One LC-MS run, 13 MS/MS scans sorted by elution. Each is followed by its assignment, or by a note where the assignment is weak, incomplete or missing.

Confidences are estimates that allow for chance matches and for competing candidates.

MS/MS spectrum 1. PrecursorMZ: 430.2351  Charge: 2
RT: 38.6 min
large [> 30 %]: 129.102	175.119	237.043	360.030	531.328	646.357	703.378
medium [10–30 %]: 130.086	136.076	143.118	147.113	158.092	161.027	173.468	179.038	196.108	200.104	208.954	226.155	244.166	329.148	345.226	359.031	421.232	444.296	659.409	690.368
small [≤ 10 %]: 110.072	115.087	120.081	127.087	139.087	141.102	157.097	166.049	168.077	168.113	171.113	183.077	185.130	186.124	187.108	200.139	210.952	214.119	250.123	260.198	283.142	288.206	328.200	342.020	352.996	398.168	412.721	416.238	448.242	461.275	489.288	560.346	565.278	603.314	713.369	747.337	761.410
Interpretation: (fo)-KGDSVGLR
Estimated probability: 0.90
Competing matches: -
Peak assignments:
* 129.102 = a1
* 143.118 = int. GL-CO
* 157.097 = b1
* 158.092 = y1-NH3
* 171.113 = int. GL
* 175.119 = y1
* 186.124 = a2
* 187.108 = int. SV
* 196.108 = b2-H2O
* 214.119 = b2
* 288.206 = y2
* 328.200 = y3-NH3
* 329.148 = b3
* 345.226 = y3
* 398.168 = b4-H2O
* 421.232 = prec-H2O++
* 444.296 = y4
* 531.328 = y5
* 646.357 = y6
* 703.378 = y7

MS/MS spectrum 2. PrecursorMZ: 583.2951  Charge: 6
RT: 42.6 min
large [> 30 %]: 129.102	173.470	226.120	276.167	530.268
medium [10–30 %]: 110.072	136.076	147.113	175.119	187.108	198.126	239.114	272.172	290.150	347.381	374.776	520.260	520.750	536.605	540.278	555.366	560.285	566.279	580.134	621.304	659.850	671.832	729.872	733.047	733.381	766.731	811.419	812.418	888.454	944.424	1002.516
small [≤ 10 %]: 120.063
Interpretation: THKPDPGTPQHTSSRPPEPQKAPSRPYQDTR selected as M+1
Estimated probability: 0.90
Competing matches: -
Peak assignments:
* 110.072 = imm H
* 120.063 = b2++
* 136.076 = imm Y
* 175.119 = y1
* 226.120 = b6+++
* 239.114 = b2
* 276.167 = y2
* 290.150 = b5++
* 530.268 = b10++
* 560.285 = y9++
* 580.134 = prec-H2O^6
* 659.850 = y11++
* 733.047 = y19+++
* 733.381 = y19+++ M+1
* 766.731 = y20+++
* 812.418 = y21+++

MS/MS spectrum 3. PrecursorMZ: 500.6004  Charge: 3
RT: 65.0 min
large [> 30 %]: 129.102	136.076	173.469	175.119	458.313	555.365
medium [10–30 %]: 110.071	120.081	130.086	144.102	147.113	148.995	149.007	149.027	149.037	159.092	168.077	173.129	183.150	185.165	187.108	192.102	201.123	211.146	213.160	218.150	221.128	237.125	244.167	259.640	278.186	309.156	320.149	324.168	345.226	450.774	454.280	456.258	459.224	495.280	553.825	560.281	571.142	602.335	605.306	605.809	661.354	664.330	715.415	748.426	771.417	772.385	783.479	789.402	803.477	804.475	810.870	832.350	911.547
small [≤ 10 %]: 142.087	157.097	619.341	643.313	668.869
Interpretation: YTEHK(cm)DIPLGIR
Estimated probability: 0.75
Competing matches: something unlisted - 0.25
Peak assignments:
* 110.071 = imm H
* 136.076 = imm Y
* 175.119 = y1
* 237.125 = a2
* 278.186 = y5++
* 345.226 = y3
* 458.313 = y4
* 553.825 = y9++
* 555.365 = y5
* 668.869 = y11++
* 783.479 = y7
* 832.350 = b6

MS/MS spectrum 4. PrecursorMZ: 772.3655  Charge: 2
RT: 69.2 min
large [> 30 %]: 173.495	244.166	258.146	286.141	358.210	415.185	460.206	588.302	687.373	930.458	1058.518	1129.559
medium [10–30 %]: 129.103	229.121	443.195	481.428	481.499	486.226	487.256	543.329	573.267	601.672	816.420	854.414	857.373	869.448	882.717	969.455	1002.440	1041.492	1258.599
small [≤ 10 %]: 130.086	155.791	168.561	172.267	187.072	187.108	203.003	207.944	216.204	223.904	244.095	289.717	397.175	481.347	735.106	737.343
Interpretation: (fo)-SAVEAQNEVTENPK
Estimated probability: 0.75
Competing matches: S(fo)AVEAQNEVTENPK - 0.10
Localization is not certain.
Peak assignments for the first candidate:
* 129.103 = y1-H2O
* 130.086 = y1-NH3
* 187.072 = b2
* 229.121 = int. VE
* 244.095 = int. NE
* 244.166 = y2
* 258.146 = a3
* 286.141 = b3
* 358.210 = y3
* 397.175 = b4-H2O
* 415.185 = b4
* 486.226 = b5
* 487.256 = y4
* 588.302 = y5
* 687.373 = y6
* 816.420 = y7
* 857.373 = b8
* 930.458 = y8
* 1041.492 = y9-NH3
* 1058.518 = y9
* 1129.559 = y10
* 1258.599 = y11

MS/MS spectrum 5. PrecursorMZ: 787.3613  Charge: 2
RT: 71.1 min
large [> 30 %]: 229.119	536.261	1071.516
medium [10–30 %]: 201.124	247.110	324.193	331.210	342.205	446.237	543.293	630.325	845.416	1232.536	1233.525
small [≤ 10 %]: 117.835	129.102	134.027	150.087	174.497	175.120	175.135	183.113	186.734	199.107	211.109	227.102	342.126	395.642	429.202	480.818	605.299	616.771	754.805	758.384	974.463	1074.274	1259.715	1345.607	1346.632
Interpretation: EVLC(cm)PESQSPN(deam)GVR
Estimated probability: 0.99
Competing matches: -
Peak assignments:
* 175.120 = y1
* 199.107 = int. PE-CO
* 201.124 = a2
* 211.109 = b2-H2O
* 227.102 = int. PE
* 229.119 = b2
* 324.193 = b3-H2O
* 331.210 = y3
* 342.205 = b3
* 446.237 = y4
* 536.261 = y10++
* 543.293 = y5
* 616.771 = y11++
* 630.325 = y6
* 758.384 = y7
* 845.416 = y8
* 974.463 = y9
* 1071.516 = y10
* 1232.536 = y11
* 1345.607 = y12

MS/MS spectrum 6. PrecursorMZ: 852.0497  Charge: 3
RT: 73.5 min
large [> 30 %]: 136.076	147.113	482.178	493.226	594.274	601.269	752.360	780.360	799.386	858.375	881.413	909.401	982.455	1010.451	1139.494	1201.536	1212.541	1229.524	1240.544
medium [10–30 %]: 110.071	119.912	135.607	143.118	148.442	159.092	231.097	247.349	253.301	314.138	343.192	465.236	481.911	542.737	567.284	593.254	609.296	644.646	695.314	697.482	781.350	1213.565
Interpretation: VEHNQSYSQAGITETEWTS(fo)GSSK
Estimated probability: 0.25
Competing matches: VEHNQSYSQAGITETEWTSGS(fo)SK - 0.25; VEHNQSYSQAGITETEWTSGSS(fo)K - 0.25; VEHNQSYSQAGITETEWT(fo)SGSSK - 0.05
Localization is not certain.
Peak assignments for the first candidate:
* 110.071 = imm H
* 136.076 = imm Y
* 147.113 = y1
* 159.092 = imm W
* 231.097 = int. TE
* 493.226 = y5
* 594.274 = y6
* 601.269 = b11++
* 695.314 = b6
* 780.360 = y7
* 858.375 = b7
* 909.401 = y8
* 1010.451 = y9
* 1139.494 = y10
* 1201.536 = b11
* 1240.544 = y11

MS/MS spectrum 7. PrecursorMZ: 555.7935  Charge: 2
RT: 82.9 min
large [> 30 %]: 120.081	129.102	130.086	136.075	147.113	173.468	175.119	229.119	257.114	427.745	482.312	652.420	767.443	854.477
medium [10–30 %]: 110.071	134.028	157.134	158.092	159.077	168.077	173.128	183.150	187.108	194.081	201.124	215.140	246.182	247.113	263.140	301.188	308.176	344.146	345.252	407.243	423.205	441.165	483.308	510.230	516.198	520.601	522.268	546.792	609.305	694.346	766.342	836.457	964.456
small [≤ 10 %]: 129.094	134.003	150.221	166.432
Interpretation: (fo)-DLSDGIHVVK
Estimated probability: 0.90
Competing matches: -
Peak assignments:
* 110.071 = imm H
* 129.102 = y1-H2O
* 130.086 = y1-NH3
* 147.113 = y1
* 173.128 = int. LS-CO
* 201.124 = int. LS
* 229.119 = a2
* 246.182 = y2
* 257.114 = b2
* 308.176 = int. GIH
* 344.146 = b3
* 345.252 = y3
* 407.243 = int. GIHV
* 427.745 = y8++
* 441.165 = b4-H2O
* 482.312 = y4
* 516.198 = b5
* 546.792 = prec-H2O++
* 652.420 = y6
* 766.342 = b7
* 767.443 = y7
* 836.457 = y8-H2O
* 854.477 = y8

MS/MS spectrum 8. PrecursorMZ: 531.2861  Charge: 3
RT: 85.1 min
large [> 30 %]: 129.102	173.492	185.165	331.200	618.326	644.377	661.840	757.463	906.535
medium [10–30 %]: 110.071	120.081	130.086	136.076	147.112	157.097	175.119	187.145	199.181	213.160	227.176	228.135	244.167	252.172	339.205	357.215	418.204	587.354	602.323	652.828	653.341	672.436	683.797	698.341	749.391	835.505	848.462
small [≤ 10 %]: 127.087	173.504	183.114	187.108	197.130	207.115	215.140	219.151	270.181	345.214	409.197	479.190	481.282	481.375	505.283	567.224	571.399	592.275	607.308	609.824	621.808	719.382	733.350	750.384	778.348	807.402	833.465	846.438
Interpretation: (fo)-IKSPEDHIGAVLER
Estimated probability: 0.85
Competing matches: something unlisted - 0.15
Peak assignments:
* 110.071 = imm H
* 175.119 = y1
* 228.135 = int. GAV
* 252.172 = b2-H2O
* 270.181 = b2
* 339.205 = b3-H2O
* 357.215 = b3
* 409.197 = b7-H2O++
* 418.204 = b7++
* 479.190 = int. PEDH
* 505.283 = y9++
* 587.354 = y5
* 592.275 = int. PEDHI
* 618.326 = y11++
* 644.377 = y6
* 652.828 = y12-H2O++
* 661.840 = y12++
* 698.341 = b6
* 757.463 = y7

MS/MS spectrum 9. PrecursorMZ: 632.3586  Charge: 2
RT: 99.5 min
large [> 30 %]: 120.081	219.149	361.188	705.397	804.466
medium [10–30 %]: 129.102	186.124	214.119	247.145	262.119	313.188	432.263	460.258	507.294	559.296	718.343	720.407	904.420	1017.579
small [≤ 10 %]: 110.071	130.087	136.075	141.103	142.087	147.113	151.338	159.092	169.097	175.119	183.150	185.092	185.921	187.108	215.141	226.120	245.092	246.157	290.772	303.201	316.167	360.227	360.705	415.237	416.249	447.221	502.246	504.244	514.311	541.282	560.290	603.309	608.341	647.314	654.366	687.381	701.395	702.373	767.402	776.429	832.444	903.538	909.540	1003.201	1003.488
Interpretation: FVNVVPTFGK(fo)K
Estimated probability: 0.90
Competing matches: -
Peak assignments:
* 120.081 = imm F
* 129.102 = y1-H2O
* 130.087 = y1-NH3
* 147.113 = y1
* 186.124 = int. VN-CO
* 214.119 = int. VN
* 219.149 = a2
* 247.145 = b2
* 303.201 = y2
* 313.188 = int. VNV
* 360.227 = y3
* 361.188 = b3
* 432.263 = a4
* 460.258 = b4
* 507.294 = y4
* 608.341 = y5
* 687.381 = y6-H2O
* 705.397 = y6
* 804.466 = y7
* 903.538 = y8
* 1017.579 = y9

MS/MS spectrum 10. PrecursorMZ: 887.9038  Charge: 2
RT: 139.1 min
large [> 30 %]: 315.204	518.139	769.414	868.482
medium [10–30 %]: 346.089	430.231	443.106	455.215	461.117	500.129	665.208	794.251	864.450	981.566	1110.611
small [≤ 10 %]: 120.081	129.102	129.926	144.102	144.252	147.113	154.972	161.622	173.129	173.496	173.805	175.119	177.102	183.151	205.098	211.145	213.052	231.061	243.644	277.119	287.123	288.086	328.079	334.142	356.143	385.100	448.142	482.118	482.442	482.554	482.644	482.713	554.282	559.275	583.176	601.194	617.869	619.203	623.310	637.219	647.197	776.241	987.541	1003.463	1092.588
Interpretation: (fo)-SDDDGFEIVPIEDPAK
Estimated probability: 0.90
Competing matches: -
Peak assignments:
* 120.081 = imm F
* 129.102 = y1-H2O
* 147.113 = y1
* 177.102 = int. GF-CO
* 183.151 = int. PI-CO
* 205.098 = int. GF
* 211.145 = int. PI
* 213.052 = b2-H2O
* 231.061 = b2
* 277.119 = int. FE
* 288.086 = int. DDG
* 315.204 = y3
* 328.079 = b3-H2O
* 334.142 = int. GFE
* 346.089 = b3
* 430.231 = y4
* 443.106 = b4-H2O
* 455.215 = int. PIED
* 461.117 = b4
* 500.129 = b5-H2O
* 518.139 = b5
* 559.275 = y5
* 623.310 = int. PIEDPA
* 647.197 = b6-H2O
* 665.208 = b6
* 769.414 = y7
* 776.241 = b7-H2O
* 794.251 = b7
* 868.482 = y8
* 981.566 = y9
* 1092.588 = y10-H2O
* 1110.611 = y10

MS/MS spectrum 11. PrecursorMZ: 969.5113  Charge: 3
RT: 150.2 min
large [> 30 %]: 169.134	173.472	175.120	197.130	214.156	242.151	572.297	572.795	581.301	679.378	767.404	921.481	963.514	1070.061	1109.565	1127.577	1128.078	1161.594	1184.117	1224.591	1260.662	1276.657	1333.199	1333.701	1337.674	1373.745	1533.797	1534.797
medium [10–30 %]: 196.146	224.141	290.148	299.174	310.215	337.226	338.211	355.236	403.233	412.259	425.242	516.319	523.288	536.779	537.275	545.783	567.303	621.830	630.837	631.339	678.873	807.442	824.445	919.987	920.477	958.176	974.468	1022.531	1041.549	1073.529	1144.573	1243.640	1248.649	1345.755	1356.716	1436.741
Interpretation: unassigned

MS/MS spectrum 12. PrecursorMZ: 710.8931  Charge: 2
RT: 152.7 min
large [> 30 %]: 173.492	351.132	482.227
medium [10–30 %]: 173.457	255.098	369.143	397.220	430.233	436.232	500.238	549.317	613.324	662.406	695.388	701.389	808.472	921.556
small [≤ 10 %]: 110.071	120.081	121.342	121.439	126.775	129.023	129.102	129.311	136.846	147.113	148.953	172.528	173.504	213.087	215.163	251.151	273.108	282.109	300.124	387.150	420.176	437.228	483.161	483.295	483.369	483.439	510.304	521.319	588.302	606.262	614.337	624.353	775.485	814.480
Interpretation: (fo)-SPSSLLIANLHLQ
Estimated probability: 0.90
Competing matches: -
Peak assignments:
* 110.071 = imm H
* 213.087 = b2
* 251.151 = int. LH
* 282.109 = b3-H2O
* 300.124 = b3
* 369.143 = b4-H2O
* 387.150 = b4
* 397.220 = y3
* 436.232 = int. ANLH
* 482.227 = b5-H2O
* 500.238 = b5
* 510.304 = y4
* 613.324 = b6
* 624.353 = y5
* 695.388 = y6
* 808.472 = y7
* 921.556 = y8

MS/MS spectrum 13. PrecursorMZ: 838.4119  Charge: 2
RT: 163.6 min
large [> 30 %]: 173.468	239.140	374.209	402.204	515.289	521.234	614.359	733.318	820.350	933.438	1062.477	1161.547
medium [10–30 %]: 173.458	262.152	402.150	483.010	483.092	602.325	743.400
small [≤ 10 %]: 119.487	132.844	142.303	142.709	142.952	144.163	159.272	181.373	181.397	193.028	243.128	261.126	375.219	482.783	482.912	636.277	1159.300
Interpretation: (fo)-LPYLVELSPDGSDSR
Estimated probability: 0.90
Competing matches: -
Peak assignments:
* 239.140 = b2
* 261.126 = int. PY
* 262.152 = y2
* 374.209 = a3
* 402.204 = b3
* 515.289 = b4
* 521.234 = y5
* 602.325 = int. PYLVE
* 614.359 = b5
* 733.318 = y7
* 743.400 = b6
* 820.350 = y8
* 933.438 = y9
* 1062.477 = y10
* 1161.547 = y11

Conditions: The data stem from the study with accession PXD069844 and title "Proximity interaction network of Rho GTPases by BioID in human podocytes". The analysed material came from Homo sapiens. Recorded for this sample: material: immortalized podocytes, streptavidin pulldown; treatment: BioID bait Cdc42; genotype: wild type. Proteins were cut into peptides with trypsin. The measurements were made on Orbitrap Fusion.